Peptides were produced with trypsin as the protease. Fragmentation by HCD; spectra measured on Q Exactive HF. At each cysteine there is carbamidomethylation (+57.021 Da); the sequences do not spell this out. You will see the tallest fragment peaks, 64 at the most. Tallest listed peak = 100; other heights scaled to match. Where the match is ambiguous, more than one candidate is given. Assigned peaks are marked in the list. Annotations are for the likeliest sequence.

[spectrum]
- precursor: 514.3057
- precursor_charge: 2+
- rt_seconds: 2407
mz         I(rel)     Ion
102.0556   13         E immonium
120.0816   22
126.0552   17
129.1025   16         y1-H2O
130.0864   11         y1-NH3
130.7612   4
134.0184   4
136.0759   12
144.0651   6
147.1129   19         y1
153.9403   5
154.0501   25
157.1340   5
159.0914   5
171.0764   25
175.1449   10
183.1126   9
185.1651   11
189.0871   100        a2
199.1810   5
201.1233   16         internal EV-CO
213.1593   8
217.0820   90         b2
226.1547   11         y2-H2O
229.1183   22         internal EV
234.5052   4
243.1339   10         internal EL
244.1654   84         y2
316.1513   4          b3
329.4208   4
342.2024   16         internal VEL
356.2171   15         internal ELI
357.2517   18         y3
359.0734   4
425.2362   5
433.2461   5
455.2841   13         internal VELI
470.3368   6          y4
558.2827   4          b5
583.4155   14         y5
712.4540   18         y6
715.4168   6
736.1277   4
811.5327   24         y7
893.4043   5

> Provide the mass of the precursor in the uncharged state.
M = (m/z − 1.00728) × 2 = 1026.597 Da.

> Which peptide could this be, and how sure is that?
SEVELILPK
Chance of being right: 99%
Runners-up: none close

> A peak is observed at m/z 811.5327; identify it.
m/z 811.5327 is assigned as y7, that is, the last 7 residues (VELILPK), charge 1+.